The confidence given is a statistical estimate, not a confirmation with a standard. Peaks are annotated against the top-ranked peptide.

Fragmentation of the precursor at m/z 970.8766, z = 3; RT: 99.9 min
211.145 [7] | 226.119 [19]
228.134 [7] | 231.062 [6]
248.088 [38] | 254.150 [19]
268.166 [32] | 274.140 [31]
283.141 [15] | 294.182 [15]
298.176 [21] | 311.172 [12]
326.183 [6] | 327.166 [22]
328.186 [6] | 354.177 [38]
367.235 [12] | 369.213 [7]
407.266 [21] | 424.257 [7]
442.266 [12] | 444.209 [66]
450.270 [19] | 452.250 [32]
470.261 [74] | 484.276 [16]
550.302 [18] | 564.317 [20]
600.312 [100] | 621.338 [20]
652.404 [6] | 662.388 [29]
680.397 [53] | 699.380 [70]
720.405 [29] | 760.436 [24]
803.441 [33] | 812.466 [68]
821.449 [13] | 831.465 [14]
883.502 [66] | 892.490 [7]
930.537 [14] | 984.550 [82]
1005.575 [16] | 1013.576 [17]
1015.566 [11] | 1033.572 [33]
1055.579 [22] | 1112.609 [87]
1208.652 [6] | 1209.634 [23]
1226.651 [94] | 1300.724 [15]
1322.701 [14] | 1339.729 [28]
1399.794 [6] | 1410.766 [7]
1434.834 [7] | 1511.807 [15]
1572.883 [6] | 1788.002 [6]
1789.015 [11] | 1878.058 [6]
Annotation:
  248.088 y2
  444.209 y4
  600.312 y5
  699.380 y6
  812.466 y7
  883.502 y8
  984.550 y9
  1055.579 y10
  1112.609 y11
  1226.651 y12
  1339.729 y13
  1410.766 y14
  1511.807 y15
  1878.058 y19
  274.140 b3
  470.261 b5
  680.397 b7
  1033.572 b11
  1300.724 b14
  1399.794 b15
  231.062 y2-NH3
  1208.652 y12-H2O
  1209.634 y12-NH3
  1322.701 y13-NH3
  452.250 b5-H2O
  662.388 b7-H2O
  1015.566 b11-H2O
  442.266 a5
  652.404 a7
  1005.575 a11
  211.145 internal PI
  226.119 internal PQ
  228.134 internal IN
  268.166 internal APV
  283.141 internal PQG
  294.182 internal PVP
  298.176 internal TPV
  311.172 internal PVN
  354.177 internal PQGA
  367.235 internal PVAV
  369.213 internal ATPV
  407.266 internal PVPI
  550.302 internal PQGAPV
  564.317 internal PIPQGA
Candidate: TATPVPIPQGAPVAVTAINGATAIVRPVND
Assignment confidence: 99%
Modifications: none; Chemical formula: C129H216N36O40; Monoisotopic mass: 2909.5975 Da; Precursor error: +3.6 ppm; Precursor neutral mass: 2909.608 Da; Residues whose order the peaks leave open: T1-T3, P4-V5, P6-I7, P8-A11, P12-A14, P27-V28, N29-D30

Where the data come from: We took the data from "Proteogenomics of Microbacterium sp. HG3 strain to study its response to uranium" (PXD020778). The sample originates from Microbacterium sp. Recorded for this sample: strain: HG3. Digested with trypsin. MS used: Q Exactive HF.